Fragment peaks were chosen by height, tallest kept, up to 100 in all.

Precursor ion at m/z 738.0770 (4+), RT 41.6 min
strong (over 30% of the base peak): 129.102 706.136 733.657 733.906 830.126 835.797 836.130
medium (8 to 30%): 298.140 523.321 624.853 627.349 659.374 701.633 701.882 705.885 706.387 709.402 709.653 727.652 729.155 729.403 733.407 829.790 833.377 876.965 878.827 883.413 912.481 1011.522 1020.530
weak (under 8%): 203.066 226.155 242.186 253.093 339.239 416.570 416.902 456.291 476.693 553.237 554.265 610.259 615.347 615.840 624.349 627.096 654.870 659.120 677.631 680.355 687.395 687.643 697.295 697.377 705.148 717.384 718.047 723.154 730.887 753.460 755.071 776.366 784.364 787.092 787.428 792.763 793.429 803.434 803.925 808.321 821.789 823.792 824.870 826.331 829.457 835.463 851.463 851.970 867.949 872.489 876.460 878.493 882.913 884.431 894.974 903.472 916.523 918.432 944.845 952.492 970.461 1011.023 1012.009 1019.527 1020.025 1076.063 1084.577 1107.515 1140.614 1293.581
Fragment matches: 833.377 y17 2+ | 883.413 y18 2+ M+1 | 882.913 y18 2+ | 918.432 y19 2+ | 970.461 y10 | 826.331 b9 | 1293.581 y13 | 610.259 b7 | 1107.515 y11 | 784.364 y8 | 476.693 b11-H2O 2+ | 824.870 y17-NH3 2+ | 697.295 b8 | 253.093 b2 | 808.321 b9-H2O | 554.265 y11 2+ | 553.237 b6
Potential peptides:
* DHGGSVGSESGGSAVDSVAGEHSVSGRSSAYG (good)
PTMs: none
Calculated monoisotopic mass: 2948.2769 Da
Explained intensity: 9%
Bonds covered: 12 of 31
Precursor neutral mass: 2948.279 Da
Residues whose order the peaks leave open: D1-H2, G3-V6, S10-S13, D16-A19, G20-E21, S23-V24, S25-G32

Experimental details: Enzyme used for proteolysis: Asp-N. Setup: Orbitrap Exploris 480, HCD.